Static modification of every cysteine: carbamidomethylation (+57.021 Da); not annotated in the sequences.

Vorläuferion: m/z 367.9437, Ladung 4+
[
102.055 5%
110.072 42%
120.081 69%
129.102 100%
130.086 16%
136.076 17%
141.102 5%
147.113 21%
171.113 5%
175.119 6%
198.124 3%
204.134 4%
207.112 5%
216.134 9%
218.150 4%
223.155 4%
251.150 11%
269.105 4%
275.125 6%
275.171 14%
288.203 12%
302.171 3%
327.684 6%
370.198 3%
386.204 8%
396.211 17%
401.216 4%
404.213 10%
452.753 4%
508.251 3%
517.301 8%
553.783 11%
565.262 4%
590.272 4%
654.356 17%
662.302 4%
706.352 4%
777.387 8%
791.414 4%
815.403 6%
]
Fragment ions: 147.113 -> y1 +K, 218.150 -> y2 +A, 275.171 -> y3 +G, 404.213 -> y4 +E, 517.301 -> y5 +L, 654.356 -> y6 +H, 327.684 -> y6++, 791.414 -> y7 +H, 396.211 -> y7++, 452.753 -> y8++ +L, 302.171 -> y8+++, 553.783 -> y10++ +SD, 216.134 -> b2 +SK, 565.262 -> b5 +FSD, 815.403 -> b7 +LH, 129.102 -> y1-H2O, 130.086 -> y1-NH3, 386.204 -> y4-H2O, 198.124 -> b2-H2O, 223.155 -> int(LH-CO), 251.150 -> int(LH), 275.125 -> int(HH), 102.055 -> immonium E, 110.072 -> immonium H, 120.081 -> immonium F
Likeliest peptide: SKFSDLHHLEGAK [99%]
Mods: none | Chemical formula: C65H101N19O20 | Calculated mass: 1467.7470 Da | Share of listed intensity explained: 82% | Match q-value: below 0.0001 | Measured neutral mass: 1467.746 Da

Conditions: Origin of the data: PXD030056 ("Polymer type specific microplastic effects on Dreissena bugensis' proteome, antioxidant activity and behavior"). Species of origin: Dreissena rostriformis bugensis. Proteolysis: trypsin. Data acquired on Q Exactive HF-X.